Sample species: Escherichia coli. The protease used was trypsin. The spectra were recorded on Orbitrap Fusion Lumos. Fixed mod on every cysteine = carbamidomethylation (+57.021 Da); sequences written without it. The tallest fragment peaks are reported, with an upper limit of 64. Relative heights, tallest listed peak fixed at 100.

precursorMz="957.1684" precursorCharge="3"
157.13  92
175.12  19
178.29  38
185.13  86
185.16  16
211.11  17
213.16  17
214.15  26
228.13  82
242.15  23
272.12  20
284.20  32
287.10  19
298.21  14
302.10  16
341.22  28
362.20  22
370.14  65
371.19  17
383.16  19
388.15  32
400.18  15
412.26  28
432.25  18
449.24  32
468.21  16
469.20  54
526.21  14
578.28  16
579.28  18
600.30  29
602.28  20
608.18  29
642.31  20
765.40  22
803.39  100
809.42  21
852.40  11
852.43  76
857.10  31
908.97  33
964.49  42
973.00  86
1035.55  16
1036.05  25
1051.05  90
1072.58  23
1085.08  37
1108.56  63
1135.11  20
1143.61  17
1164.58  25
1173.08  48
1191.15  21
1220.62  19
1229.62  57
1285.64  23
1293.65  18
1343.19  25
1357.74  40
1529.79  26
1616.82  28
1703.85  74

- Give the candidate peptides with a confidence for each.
  AIVQLEDGVQISSGDTLARIPQESGGTK
P(correct): 0.99

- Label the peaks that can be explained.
  803.39 is y8, 157.13 is a2, 1051.05 is y21++, 185.13 is b2, 973.00 is y19++, 228.13 is internal VQ, 852.43 is y17++, 1703.85 is y17, 1108.56 is y22++, 1229.62 is y24++, 1173.08 is y23++, 964.49 is y19-NH3++, 1357.74 is y13, 908.97 is y18++, 449.24 is y5, 284.20 is b3, 1616.82 is y16, 341.22 is internal IVQ, 412.26 is b4, 1529.79 is y15, 214.15 is internal QL-CO, 1343.19 is y26++, 1164.58 is y23-NH3++, 1072.58 is y10, 242.15 is internal QL, 765.40 is y15++, 362.20 is y4, 272.12 is internal DGV, 1220.62 is y24-H2O++, 1293.65 is y25++, 1143.61 is y11, 213.16 is internal IV, 371.19 is internal QLE, 1035.55 is b10-H2O, 578.28 is y6, 185.16 is internal IV-CO, 302.10 is internal EDG, 400.18 is internal DGVQ